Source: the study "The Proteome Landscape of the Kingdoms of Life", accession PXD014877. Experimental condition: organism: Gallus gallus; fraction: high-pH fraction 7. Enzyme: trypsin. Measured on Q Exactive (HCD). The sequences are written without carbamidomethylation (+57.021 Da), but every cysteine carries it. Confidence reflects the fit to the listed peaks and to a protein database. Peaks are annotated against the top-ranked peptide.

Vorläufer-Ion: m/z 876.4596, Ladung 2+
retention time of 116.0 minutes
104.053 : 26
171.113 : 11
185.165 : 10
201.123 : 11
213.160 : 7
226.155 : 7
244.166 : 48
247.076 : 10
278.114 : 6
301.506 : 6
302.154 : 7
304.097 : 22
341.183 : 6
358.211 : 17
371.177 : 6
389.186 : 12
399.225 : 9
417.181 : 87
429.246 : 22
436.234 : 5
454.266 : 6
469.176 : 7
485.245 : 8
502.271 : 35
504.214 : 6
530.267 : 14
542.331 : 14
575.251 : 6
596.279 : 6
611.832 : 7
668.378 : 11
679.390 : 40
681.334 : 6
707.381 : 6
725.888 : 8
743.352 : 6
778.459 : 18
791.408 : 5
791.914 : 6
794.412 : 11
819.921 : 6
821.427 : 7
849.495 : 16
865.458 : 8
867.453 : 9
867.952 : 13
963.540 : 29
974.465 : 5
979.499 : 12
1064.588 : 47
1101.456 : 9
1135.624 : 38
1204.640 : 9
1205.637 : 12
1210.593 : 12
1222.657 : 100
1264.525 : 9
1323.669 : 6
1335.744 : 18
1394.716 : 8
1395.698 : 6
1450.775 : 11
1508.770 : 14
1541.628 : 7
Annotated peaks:
  244.17 y2
  358.21 y3
  429.25 y4
  542.33 y5
  679.39 y6
  778.46 y7
  849.50 y8
  963.54 y9
  1064.59 y10
  1135.62 y11
  1222.66 y12
  611.83 y12++
  1335.74 y13
  668.38 y13++
  1450.78 y14
  725.89 y14++
  791.41 y15++
  819.92 y16++
  171.11 b2
  302.15 b3
  417.18 b4
  530.27 b5
  974.47 b10
  1210.59 b12
  1323.67 b13
  1394.72 b14
  1508.77 b15
  226.16 y2-H2O
  341.18 y3-NH3
  1204.64 y12-H2O
  1205.64 y12-NH3
  389.19 a4
  502.27 a5
  867.45 prec-H2O++
  867.95 prec-NH3++
  201.12 internal-IS
  247.08 internal-MD
  304.10 internal-GMD
  436.23 internal-HIAN
  104.05 immonium M
  791.91 y15++ iso1
Assignment: LGMDISATNAVHIANPK [confident, 99%]
Theoretical neutral mass: 1750.9036 Da; Mass error: +0.6 ppm; Explained intensity: 82%; Bond coverage: 15 of 16; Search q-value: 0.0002; Source protein: Phenylalanine--tRNA ligase beta subunit (FARSB, Q5ZJ61); Residues: 428-444; Species: Gallus gallus; Neutral mass: 1750.905 Da